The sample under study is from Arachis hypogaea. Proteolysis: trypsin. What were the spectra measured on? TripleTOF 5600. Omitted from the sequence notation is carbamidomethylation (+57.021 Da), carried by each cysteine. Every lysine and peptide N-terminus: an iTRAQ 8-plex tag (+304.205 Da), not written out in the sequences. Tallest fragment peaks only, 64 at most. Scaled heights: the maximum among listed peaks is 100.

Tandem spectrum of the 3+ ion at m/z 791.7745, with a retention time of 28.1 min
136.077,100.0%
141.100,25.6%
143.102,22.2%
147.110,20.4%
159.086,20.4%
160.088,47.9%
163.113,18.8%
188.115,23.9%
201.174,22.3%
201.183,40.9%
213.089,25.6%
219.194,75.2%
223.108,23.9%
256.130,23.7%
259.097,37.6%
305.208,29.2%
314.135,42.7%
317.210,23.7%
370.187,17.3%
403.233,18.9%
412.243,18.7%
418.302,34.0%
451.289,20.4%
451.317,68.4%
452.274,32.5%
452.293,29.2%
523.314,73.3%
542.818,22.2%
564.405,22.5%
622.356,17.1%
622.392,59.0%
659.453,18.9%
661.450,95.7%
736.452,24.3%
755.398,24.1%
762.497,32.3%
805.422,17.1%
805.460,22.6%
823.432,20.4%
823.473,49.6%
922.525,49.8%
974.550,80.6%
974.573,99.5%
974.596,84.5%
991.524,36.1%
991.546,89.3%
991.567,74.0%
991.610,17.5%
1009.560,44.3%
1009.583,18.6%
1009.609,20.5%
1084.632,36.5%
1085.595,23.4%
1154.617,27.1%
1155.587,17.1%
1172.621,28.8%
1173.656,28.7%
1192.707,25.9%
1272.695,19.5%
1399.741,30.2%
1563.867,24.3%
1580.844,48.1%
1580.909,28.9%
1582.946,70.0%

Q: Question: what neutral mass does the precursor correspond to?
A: 2372.302 Da [(m/z − 1.00728) × 3].

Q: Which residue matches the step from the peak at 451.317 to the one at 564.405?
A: A residue mass of 113.084, that of leucine or isoleucine (L/I), matches the observed gap of 113.088.

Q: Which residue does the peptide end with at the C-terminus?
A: Lysine (K)

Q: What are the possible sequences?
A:
#1 FAVNSVSYVQPDTPLK	99%

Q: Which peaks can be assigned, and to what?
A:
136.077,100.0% Y immonium
141.100,25.6% n/a
143.102,22.2% n/a
147.110,20.4% n/a
159.086,20.4% n/a
160.088,47.9% n/a
163.113,18.8% n/a
188.115,23.9% n/a
201.174,22.3% n/a
201.183,40.9% n/a
213.089,25.6% n/a
219.194,75.2% n/a
223.108,23.9% n/a
256.130,23.7% n/a
259.097,37.6% n/a
305.208,29.2% intact tag
314.135,42.7% PDT internal
317.210,23.7% n/a
370.187,17.3% n/a
403.233,18.9% n/a
412.243,18.7% n/a
418.302,34.0% n/a
451.289,20.4% n/a
451.317,68.4% y1
452.274,32.5% b1
452.293,29.2% n/a
523.314,73.3% b2
542.818,22.2% y7-H2O^2+
564.405,22.5% y2
622.356,17.1% n/a
622.392,59.0% b3
659.453,18.9% n/a
661.450,95.7% y3
736.452,24.3% n/a
755.398,24.1% n/a
762.497,32.3% y4
805.422,17.1% n/a
805.460,22.6% b5-H2O
823.432,20.4% n/a
823.473,49.6% b5
922.525,49.8% b6
974.550,80.6% n/a
974.573,99.5% y6
974.596,84.5% n/a
991.524,36.1% n/a
991.546,89.3% b7-H2O
991.567,74.0% n/a
991.610,17.5% n/a
1009.560,44.3% b7
1009.583,18.6% n/a
1009.609,20.5% n/a
1084.632,36.5% y7-H2O
1085.595,23.4% y7-NH3
1154.617,27.1% b8-H2O
1155.587,17.1% b8-NH3
1172.621,28.8% b8
1173.656,28.7% n/a
1192.707,25.9% n/a
1272.695,19.5% n/a
1399.741,30.2% b10
1563.867,24.3% n/a
1580.844,48.1% n/a
1580.909,28.9% n/a
1582.946,70.0% n/a